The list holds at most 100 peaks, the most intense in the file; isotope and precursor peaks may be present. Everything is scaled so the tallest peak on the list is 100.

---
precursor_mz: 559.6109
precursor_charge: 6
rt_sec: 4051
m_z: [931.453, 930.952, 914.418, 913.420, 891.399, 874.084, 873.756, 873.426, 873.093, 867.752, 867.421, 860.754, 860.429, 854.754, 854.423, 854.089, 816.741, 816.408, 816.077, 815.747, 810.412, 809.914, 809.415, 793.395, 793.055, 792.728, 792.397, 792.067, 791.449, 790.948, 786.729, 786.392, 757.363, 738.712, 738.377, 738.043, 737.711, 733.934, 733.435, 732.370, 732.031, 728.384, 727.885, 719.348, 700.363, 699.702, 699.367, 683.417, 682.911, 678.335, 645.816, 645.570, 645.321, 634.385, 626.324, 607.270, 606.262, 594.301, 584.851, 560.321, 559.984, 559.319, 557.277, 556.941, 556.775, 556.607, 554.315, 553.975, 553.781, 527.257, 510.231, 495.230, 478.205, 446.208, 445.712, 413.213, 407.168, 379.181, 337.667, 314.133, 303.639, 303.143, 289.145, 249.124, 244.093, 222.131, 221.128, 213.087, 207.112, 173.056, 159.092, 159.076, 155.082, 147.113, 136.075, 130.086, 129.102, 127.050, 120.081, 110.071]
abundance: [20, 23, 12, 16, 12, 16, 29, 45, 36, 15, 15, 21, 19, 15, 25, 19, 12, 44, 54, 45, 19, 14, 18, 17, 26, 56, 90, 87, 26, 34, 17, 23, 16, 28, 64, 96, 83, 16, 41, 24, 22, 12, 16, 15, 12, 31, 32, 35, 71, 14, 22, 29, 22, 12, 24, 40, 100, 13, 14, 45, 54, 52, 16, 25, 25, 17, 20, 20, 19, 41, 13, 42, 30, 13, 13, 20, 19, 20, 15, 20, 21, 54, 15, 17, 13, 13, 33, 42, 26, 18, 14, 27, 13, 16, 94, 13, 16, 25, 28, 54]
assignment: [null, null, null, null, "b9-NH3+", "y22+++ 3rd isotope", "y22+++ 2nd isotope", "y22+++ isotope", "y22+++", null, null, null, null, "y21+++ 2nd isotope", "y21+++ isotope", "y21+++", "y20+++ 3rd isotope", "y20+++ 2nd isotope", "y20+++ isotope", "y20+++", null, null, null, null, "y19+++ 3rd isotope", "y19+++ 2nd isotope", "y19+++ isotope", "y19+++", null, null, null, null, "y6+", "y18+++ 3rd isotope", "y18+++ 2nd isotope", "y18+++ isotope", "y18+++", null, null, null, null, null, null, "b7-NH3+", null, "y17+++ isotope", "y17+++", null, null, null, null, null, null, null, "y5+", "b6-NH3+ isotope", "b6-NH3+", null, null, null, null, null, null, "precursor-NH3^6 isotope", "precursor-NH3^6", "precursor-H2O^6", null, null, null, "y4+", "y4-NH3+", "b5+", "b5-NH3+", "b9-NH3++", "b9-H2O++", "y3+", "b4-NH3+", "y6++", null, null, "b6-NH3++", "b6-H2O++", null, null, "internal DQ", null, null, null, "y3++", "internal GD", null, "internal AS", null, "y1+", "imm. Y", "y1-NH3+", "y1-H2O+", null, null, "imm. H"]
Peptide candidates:
1) QASHAQLGDAYDQEIRELRATLEMVNHEK | 0.90
Molecular formula: C141H226N44O49S | Mass error: -1.4 ppm | Matched intensity: 61% | Bond coverage: 12 of 28 | Measured neutral mass: 3351.622 Da | Order taken from the database: Q1-A5, Q6-L7, Q13-E23, H27-E28

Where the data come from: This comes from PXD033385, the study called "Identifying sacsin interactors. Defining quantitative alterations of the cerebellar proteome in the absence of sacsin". Species in the dataset: Homo sapiens and Mus musculus. Conditions of this sample: strain: C57BL/6; material: cerebellum; genotype: wild type; extract: whole tissue lysate (8 M urea); method: Orbitrap Exploris 480. Protease used: trypsin. Fragmentation type: HCD.